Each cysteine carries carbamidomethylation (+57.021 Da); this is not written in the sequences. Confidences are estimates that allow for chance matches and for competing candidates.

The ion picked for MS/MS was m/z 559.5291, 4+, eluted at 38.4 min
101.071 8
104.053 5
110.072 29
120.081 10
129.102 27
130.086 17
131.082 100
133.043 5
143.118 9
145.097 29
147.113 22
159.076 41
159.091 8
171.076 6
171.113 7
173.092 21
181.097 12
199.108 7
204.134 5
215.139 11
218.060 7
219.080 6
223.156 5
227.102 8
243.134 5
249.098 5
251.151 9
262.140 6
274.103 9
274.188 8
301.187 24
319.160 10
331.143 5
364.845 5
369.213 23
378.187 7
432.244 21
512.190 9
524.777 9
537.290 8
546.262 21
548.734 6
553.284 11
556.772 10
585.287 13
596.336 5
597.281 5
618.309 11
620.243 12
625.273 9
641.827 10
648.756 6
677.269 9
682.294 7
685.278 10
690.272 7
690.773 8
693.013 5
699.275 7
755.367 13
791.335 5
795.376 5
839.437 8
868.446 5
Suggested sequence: SADMQHLGILGPM(ox)IHADIGDK
Probability correct: 99%
Not ruled out: none
Theoretical neutral mass: 2234.0824 Da; Error: +2.2 ppm; Share of listed intensity explained: 55%; Bonds covered: 12 of 20; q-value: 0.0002; Observed mass: 2234.087 Da
Peak labels: a2 (131.082); b2 (159.076); imm. H (110.072); y1-H2O (129.102); y1 (147.113); y4 (432.244); y1-NH3 (130.086); y11 2+ (585.287); y7 (755.367); y6 (618.309); y11-CH4SO 2+ (553.284); y3 (319.160); y12 2+ (641.827); y10 2+ (556.772); int(HL) (251.151); b3 (274.103); int(LG-CO) (143.118); y10-CH4SO 2+ (524.777); int(DMQH) (512.190); imm. Q (101.071); y7 2+ (378.187); int(LG) (171.113); y2 (262.140); int(HL-CO) (223.156); imm. M (104.053); y19 3+ (693.013); y8 (868.446)

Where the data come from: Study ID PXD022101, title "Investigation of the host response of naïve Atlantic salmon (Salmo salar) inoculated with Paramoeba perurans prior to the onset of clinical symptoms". The analysed material came from Salmo salar. Recorded for this sample: material: blood serum. The enzyme used for digestion was trypsin. Recorded with HCD fragmentation (instrument: Q Exactive).